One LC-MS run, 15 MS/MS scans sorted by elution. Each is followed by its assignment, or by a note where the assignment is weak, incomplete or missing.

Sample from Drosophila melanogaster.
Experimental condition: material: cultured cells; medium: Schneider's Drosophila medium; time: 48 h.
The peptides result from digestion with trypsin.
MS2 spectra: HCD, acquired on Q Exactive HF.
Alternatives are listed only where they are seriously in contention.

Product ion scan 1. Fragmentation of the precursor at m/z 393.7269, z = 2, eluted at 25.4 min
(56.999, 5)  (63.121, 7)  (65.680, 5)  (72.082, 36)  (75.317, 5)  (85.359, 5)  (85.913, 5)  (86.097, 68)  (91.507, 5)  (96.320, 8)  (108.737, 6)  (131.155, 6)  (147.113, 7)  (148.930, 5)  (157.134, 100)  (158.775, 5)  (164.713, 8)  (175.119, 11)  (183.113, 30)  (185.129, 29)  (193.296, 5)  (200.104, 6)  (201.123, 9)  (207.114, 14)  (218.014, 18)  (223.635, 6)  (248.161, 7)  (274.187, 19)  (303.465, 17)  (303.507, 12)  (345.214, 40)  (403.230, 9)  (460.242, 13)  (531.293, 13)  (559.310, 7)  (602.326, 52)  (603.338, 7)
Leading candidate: AIAQEVR
How sure: secure, 98%
Molecular formula: C33H59N11O11 | Calculated mass: 785.4396 Da | Bond coverage: 5 of 6 | Protein match: Bifunctional methylenetetrahydrofolate dehydrogenase/cyclohydrolase, mitochondrial (Nmdmc, Q04448)
What each peak is: 175.119 y1, 274.187 y2, 403.230 y3, 531.293 y4, 602.326 y5, 185.129 b2, 157.134 a2, 200.104 internal AQ, 72.082 imm(V), 86.097 imm(L/I)

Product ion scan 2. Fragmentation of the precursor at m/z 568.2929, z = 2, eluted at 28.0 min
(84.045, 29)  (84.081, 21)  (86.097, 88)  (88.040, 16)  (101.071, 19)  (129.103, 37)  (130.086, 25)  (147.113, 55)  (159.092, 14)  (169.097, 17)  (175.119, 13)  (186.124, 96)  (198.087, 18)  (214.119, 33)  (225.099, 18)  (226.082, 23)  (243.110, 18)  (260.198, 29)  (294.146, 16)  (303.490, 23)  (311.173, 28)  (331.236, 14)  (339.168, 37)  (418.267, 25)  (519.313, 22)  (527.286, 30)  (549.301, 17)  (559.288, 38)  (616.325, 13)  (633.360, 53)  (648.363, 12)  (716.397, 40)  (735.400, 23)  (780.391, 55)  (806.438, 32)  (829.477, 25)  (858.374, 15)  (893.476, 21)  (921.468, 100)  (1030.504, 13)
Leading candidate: QNIM[Oxidation]NTSALK
How sure: secure, 99%
Molecular formula: C46H82N14O17S | Calculated mass: 1134.5703 Da | Bond coverage: 8 of 9 | Protein match: Armadillo repeat-containing protein 6 homolog (CG5721, Q7K486)
What each peak is: 147.113 y1, 260.198 y2, 331.236 y3, 418.267 y4, 519.313 y5, 633.360 y6, 780.391 y7, 893.476 y8, 243.110 b2, 129.103 y1-H2O, 130.086 y1-NH3, 616.325 y6-NH3, 716.397 y7-CH4SO, 829.477 y8-CH4SO, 225.099 b2-H2O, 226.082 b2-NH3, 339.168 b3-NH3, 858.374 b8-H2O, 101.071 a1, 559.288 precursor-H2O++, 84.045 imm(Q-NH3), 84.081 imm(K-NH3), 86.097 imm(L/I)

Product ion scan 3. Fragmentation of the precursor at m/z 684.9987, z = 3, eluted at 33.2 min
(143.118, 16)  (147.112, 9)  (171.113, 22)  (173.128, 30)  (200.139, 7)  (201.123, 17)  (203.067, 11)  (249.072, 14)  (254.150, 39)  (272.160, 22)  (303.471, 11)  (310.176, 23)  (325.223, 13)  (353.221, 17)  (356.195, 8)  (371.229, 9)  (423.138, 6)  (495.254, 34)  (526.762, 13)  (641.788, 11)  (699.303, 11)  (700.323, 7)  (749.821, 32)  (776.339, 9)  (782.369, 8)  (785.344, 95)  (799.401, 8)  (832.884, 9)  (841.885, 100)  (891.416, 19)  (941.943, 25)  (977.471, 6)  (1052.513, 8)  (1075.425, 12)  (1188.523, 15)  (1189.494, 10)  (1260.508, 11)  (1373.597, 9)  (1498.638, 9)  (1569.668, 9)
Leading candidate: VATVIATDDDNRTADGQYK
How sure: secure, 99%
Molecular formula: C85H137N25O34 | Calculated mass: 2051.9760 Da | Bond coverage: 13 of 18
What each peak is: 147.112 y1, 310.176 y2, 495.254 y4, 782.369 y7, 1052.513 y9, 526.762 y9++, 641.788 y11++, 699.303 y12++, 1498.638 y13, 749.821 y13++, 1569.668 y14, 785.344 y14++, 841.885 y15++, 891.416 y16++, 941.943 y17++, 977.471 y18++, 171.113 b2, 272.160 b3, 371.229 b4, 776.339 y14-H2O++, 832.884 y15-H2O++, 254.150 b3-H2O, 353.221 b4-H2O, 143.118 a2, 173.128 internal TV-CO, 201.123 internal TV

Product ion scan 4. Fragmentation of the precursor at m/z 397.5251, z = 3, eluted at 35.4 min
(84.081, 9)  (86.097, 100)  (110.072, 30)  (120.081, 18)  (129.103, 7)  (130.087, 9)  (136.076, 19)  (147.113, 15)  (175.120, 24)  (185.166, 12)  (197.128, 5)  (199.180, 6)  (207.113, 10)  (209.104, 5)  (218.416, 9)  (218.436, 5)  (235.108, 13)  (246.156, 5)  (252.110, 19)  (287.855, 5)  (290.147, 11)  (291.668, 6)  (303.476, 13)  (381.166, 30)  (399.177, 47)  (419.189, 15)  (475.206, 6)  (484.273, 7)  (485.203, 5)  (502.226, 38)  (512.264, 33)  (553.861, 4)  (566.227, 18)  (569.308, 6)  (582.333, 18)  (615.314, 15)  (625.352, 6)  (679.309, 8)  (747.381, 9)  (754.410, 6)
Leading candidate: HNFLLM[Oxidation]EDR
How sure: secure, 99%
Molecular formula: C51H79N15O16S | Calculated mass: 1189.5550 Da | Bond coverage: 7 of 8 | Protein match: Uridine 5'-monophosphate synthase (r-l, Q01637)
What each peak is: 175.120 y1, 290.147 y2, 419.189 y3, 566.227 y4, 679.309 y5, 252.110 b2, 399.177 b3, 512.264 b4, 625.352 b5, 502.226 y4-CH4SO, 615.314 y5-CH4SO, 381.166 b3-H2O, 86.097 imm(L/I), 110.072 imm(H), 120.081 imm(F)

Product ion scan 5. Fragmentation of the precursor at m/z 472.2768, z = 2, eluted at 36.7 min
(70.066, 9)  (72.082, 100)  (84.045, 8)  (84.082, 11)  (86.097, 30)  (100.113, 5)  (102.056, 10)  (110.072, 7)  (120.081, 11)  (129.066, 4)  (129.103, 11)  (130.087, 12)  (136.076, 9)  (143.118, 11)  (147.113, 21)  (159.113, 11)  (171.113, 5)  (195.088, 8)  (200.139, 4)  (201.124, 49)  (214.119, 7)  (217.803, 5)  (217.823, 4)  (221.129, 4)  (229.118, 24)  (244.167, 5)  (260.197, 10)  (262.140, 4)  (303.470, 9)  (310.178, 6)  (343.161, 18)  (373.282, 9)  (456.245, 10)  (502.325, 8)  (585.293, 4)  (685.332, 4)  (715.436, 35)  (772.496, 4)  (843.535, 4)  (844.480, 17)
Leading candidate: VENVELIK
How sure: secure, 99%
Molecular formula: C42H74N10O14 | Calculated mass: 942.5386 Da | Bond coverage: 7 of 7 | Protein match: type I protein arginine methyltransferase (Art3, Q9VFB3)
What each peak is: 147.113 y1, 260.197 y2, 373.282 y3, 502.325 y4, 715.436 y6, 844.480 y7, 229.118 b2, 343.161 b3, 129.103 y1-H2O, 130.087 y1-NH3, 201.124 a2, 214.119 internal NV, 456.245 internal NVEL, 72.082 imm(V), 84.045 imm(E-H2O), 84.082 imm(K-NH3), 86.097 imm(L/I), 102.056 imm(E)

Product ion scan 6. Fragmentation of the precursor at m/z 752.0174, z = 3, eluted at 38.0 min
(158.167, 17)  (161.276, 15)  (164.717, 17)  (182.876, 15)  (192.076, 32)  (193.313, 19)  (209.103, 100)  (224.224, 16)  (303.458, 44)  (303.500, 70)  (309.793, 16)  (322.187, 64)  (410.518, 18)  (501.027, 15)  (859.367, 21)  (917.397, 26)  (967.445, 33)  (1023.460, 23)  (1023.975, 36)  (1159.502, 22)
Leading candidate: AHLVFDFHQHVDGM[Oxidation]QEAEK
How sure: uncertain, 60%
What each peak is: 1159.502 y10, 917.397 y15++, 209.103 b2, 322.187 b3

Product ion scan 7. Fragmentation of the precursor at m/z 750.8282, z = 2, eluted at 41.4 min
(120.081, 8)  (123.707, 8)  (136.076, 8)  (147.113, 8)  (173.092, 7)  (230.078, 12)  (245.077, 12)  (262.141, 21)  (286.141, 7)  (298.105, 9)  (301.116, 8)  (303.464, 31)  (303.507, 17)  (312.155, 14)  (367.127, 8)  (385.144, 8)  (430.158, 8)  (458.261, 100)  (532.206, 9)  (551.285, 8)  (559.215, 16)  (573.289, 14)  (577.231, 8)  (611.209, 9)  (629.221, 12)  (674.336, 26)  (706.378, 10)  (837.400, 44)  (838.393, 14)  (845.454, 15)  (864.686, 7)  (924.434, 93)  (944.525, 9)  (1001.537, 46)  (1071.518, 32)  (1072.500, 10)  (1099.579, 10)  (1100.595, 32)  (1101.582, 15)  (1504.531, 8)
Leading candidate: EADNFSYTDPVDK
How sure: secure, 99%
Molecular formula: C65H93N15O26 | Calculated mass: 1499.6416 Da | Bond coverage: 8 of 12 | Protein match: Phosphoglucomutase 1 (Pgm1, Q9VUY9)
What each peak is: 147.113 y1, 262.141 y2, 458.261 y4, 573.289 y5, 674.336 y6, 837.400 y7, 924.434 y8, 430.158 b4, 577.231 b5, 298.105 b3-H2O, 559.215 b5-H2O, 173.092 a2, 230.078 internal DN, 301.116 internal ADN, 312.155 internal DPV, 120.081 imm(F), 136.076 imm(Y)

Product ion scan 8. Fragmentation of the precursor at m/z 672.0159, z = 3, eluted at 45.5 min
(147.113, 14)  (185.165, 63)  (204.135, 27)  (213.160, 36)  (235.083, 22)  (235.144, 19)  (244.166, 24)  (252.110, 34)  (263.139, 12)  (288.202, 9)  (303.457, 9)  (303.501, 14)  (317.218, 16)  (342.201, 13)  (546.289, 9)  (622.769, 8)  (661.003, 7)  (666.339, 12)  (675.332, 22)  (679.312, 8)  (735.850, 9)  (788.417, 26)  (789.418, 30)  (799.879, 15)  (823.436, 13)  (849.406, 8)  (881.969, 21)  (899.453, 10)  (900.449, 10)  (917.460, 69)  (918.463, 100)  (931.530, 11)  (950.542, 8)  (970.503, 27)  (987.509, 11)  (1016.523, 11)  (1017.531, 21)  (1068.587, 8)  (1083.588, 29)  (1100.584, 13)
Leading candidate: NHSATHALNHC[+58.0055]LLQVLGK
How sure: probable, 90%
What each peak is: 147.113 y1, 204.135 y2, 317.218 y3, 931.530 y8, 1068.587 y9, 881.969 y16++, 252.110 b2, 622.769 b11++, 679.312 b12++, 735.850 b13++, 799.879 b14++, 849.406 b15++, 235.083 b2-NH3, 666.339 precursor-NH3+++

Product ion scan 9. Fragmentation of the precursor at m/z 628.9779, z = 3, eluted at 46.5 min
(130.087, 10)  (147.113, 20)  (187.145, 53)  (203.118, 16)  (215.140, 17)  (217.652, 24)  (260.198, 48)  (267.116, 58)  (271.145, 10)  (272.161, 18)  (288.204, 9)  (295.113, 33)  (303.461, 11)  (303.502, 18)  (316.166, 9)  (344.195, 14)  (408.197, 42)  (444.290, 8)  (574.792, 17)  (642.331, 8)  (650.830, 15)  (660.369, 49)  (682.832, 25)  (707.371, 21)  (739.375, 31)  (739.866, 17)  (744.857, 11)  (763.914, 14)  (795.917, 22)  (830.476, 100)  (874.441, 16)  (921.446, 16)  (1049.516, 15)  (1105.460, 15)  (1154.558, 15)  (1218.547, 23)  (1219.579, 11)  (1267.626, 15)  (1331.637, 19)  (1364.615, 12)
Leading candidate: M[Oxidation]FLLTDVQNM[Oxidation]REDLK
How sure: secure, 99%
Molecular formula: C80H133N21O27S2 | Calculated mass: 1883.9121 Da | Bond coverage: 9 of 14 | Protein match: GEO07746p1 (Pfdn1, Q9VMH8)
What each peak is: 147.113 y1, 260.198 y2, 660.369 y5, 921.446 y7, 1049.516 y8, 574.792 y9++, 682.832 y11++, 739.375 y12++, 795.917 y13++, 295.113 b2, 408.197 b3, 130.087 y1-NH3, 650.830 y11-CH4SO++, 707.371 y12-CH4SO++, 763.914 y13-CH4SO++, 267.116 a2, 187.145 internal LT-CO, 215.140 internal LT

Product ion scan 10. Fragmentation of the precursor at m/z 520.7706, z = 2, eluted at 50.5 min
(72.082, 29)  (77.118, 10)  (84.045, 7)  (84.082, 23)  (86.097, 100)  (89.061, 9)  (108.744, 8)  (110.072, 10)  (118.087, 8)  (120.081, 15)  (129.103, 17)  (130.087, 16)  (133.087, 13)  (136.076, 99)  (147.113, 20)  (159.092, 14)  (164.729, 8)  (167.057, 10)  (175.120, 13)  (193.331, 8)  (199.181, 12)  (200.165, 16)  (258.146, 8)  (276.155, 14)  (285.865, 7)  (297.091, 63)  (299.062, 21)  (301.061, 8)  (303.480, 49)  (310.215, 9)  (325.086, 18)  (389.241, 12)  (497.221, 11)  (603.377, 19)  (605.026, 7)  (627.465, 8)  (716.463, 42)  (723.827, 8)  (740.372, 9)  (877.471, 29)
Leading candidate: YC[+58.0055]ITLLEK
How sure: probable, 90%
Protein match: Geranylgeranyl pyrophosphate synthase (qm, O61539)
What each peak is: 147.113 y1, 276.155 y2, 389.241 y3, 603.377 y5, 716.463 y6, 877.471 y7, 325.086 b2, 129.103 y1-H2O, 130.087 y1-NH3, 258.146 y2-H2O, 297.091 a2, 84.045 imm(E-H2O), 84.082 imm(K-NH3), 86.097 imm(L/I), 136.076 imm(Y)

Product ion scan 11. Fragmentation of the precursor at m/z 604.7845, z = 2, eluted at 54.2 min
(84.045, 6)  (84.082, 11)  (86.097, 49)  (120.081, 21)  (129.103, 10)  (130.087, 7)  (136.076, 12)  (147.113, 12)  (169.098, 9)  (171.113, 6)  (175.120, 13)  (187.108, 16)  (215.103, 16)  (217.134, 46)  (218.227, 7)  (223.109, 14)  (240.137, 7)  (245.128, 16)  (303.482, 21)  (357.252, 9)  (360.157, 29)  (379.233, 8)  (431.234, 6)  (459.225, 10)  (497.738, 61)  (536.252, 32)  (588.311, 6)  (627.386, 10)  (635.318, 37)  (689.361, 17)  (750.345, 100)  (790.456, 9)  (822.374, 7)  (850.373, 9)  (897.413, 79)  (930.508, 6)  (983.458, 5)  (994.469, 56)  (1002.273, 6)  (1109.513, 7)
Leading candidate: VDPFDVC[+58.0055]LSR
How sure: probable, 90%
Protein match: Bleomycin hydrolase (Dmel\CG1440, X2JEJ0)
What each peak is: 175.120 y1, 536.252 y4, 635.318 y5, 750.345 y6, 897.413 y7, 994.469 y8, 497.738 y8++, 215.103 b2, 459.225 b4, 245.128 y2-NH3, 187.108 a2, 360.157 internal DPF, 86.097 imm(L/I), 120.081 imm(F)

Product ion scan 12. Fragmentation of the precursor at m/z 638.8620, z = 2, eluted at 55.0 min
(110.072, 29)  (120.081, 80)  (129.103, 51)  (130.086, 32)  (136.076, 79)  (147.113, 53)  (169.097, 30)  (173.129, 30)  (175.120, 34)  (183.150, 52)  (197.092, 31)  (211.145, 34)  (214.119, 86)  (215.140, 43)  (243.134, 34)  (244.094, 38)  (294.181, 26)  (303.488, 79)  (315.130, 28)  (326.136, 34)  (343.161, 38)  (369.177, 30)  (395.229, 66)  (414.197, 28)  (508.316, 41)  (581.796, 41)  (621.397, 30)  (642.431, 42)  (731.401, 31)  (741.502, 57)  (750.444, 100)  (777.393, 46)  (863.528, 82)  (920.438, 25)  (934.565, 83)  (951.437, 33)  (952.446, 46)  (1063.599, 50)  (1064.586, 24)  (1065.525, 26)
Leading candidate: VNEAIEIITFK
How sure: secure, 99%
Molecular formula: C59H97N13O18 | Calculated mass: 1275.7075 Da | Bond coverage: 9 of 10 | Protein match: E3 ubiquitin-protein ligase hyd (hyd, P51592)
What each peak is: 147.113 y1, 294.181 y2, 395.229 y3, 508.316 y4, 621.397 y5, 750.444 y6, 863.528 y7, 934.565 y8, 1063.599 y9, 214.119 b2, 343.161 b3, 414.197 b4, 129.103 y1-H2O, 130.086 y1-NH3, 197.092 b2-NH3, 326.136 b3-NH3, 215.140 internal IT, 243.134 internal IE, 244.094 internal NE, 315.130 internal NEA, 120.081 imm(F)

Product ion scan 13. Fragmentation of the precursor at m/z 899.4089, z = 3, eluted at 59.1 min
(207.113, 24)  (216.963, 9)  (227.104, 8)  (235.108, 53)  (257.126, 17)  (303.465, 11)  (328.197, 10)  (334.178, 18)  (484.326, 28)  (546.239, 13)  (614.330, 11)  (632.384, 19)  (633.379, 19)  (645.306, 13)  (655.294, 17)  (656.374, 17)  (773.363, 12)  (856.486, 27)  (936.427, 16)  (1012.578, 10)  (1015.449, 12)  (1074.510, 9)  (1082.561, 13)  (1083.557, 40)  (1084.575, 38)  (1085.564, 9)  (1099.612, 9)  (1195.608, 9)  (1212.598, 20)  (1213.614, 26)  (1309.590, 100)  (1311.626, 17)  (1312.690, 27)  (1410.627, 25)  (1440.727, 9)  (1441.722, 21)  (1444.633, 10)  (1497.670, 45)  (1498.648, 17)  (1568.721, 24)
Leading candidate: YAVWFGGSM[+15.9949]LASTPEFYQVC[+58.0055]HTK
How sure: probable, 90%
Protein match: Actin-related protein 3 (Arp3, P32392)
What each peak is: 546.239 y4, 645.306 y5, 773.363 y6, 936.427 y7, 1309.590 y10, 655.294 y10++, 1410.627 y11, 1497.670 y12, 1568.721 y13, 235.108 b2, 334.178 b3, 1015.449 b9, 207.113 a2, 227.104 internal PE

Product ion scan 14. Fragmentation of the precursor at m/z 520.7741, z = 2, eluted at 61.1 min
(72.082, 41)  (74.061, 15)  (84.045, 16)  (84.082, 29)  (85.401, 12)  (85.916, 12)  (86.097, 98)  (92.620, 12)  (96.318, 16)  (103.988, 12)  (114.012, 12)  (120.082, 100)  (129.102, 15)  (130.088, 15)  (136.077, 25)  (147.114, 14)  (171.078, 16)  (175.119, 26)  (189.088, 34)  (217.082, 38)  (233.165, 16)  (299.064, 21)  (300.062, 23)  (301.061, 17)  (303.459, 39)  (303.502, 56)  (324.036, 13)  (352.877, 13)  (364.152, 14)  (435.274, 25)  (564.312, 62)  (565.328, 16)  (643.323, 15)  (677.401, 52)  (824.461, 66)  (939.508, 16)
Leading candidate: TDFLEIFR
How sure: secure, 99%
Molecular formula: C49H73N11O14 | Calculated mass: 1039.5338 Da | Bond coverage: 6 of 7 | Protein match: RanBP21 (Ranbp21, Q9BP41)
What each peak is: 175.119 y1, 435.274 y3, 564.312 y4, 677.401 y5, 824.461 y6, 939.508 y7, 217.082 b2, 364.152 b3, 74.061 a1, 189.088 a2, 84.045 imm(E-H2O), 86.097 imm(L/I), 120.082 imm(F)

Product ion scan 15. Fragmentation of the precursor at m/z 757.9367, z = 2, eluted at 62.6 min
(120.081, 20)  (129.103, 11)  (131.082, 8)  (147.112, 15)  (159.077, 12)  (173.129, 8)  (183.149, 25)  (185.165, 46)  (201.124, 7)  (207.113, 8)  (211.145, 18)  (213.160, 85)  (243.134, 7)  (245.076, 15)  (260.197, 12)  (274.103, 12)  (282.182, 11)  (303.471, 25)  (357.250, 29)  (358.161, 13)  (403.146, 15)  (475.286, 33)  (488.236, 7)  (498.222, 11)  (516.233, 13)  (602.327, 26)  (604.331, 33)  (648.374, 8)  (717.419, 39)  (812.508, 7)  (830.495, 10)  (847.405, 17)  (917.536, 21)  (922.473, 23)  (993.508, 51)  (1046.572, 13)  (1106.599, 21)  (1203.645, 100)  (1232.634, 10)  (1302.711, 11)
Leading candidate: LVVPLAC[+58.0055]LYQPLK
How sure: probable, 90%
Protein match: Protein transport protein SEC23 (Sec23, A0A0B4K5Z8)
What each peak is: 147.112 y1, 260.197 y2, 357.250 y3, 648.374 y5, 922.473 y7, 993.508 y8, 1106.599 y9, 1203.645 y10, 602.327 y10++, 1302.711 y11, 213.160 b2, 129.103 y1-H2O, 185.165 a2, 183.149 internal PL-CO, 211.145 internal PL, 282.182 internal PLA
Probable second peptide in the scan: SADELLSFSSGEESLLESQIK, 3+, precursor 757.04. Ions: 159.077 b2, 274.103 b3, 403.146 b4, 475.286 y4, 516.233 b5, 604.331 y5, 717.419 y6, 830.495 y7, 917.536 y8, 1046.572 y9, 1232.634 y11